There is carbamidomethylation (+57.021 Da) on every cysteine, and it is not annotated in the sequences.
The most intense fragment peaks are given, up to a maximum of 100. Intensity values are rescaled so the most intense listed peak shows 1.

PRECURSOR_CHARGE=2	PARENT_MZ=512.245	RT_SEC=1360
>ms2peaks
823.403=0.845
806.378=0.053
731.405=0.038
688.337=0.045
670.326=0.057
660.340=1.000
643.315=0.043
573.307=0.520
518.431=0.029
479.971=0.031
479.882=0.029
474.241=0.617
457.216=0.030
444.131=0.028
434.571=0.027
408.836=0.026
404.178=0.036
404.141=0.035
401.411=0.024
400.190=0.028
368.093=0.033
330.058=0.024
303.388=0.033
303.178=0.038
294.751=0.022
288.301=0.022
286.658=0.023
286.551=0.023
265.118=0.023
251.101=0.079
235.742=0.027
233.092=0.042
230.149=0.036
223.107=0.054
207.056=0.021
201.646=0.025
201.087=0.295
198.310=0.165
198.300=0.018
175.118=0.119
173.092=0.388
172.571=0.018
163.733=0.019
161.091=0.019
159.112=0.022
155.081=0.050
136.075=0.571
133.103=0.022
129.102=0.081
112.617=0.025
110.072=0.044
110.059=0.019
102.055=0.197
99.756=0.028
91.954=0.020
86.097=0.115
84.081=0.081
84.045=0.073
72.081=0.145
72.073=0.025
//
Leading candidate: AEYSVGNQR
Conf.: 99%
Other candidates: none in contention
Monoisotopic mass: 1022.4781 Da
Intensity explained: 78%
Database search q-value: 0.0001
From protein: 14-3-3 epsilon 2 (Q95W36)
Residues: 134-142
Organism: Schistosoma mansoni
Assigned peaks: imm V at 72.081 | imm E-H2O at 84.045 | imm E at 102.055 | imm Y at 136.075 | a2 at 173.092 | y1 at 175.118 | b2 at 201.087 | internal YS-CO at 223.107 | internal YS-H2O at 233.092 | internal YS at 251.101 | y2 at 303.178 | y3-NH3 at 400.190 | y4-NH3 at 457.216 | y4 at 474.241 | y5 at 573.307 | y6-NH3 at 643.315 | y6 at 660.340 | y7-NH3 at 806.378 | y7 at 823.403

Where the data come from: Organism(s): Schistosoma mansoni. Experimental condition: material: esophageal fragment of adult worm; time: adult, 45 days after mouse infection. Enzymatic digestion was performed using trypsin. Measured on Q Exactive HF.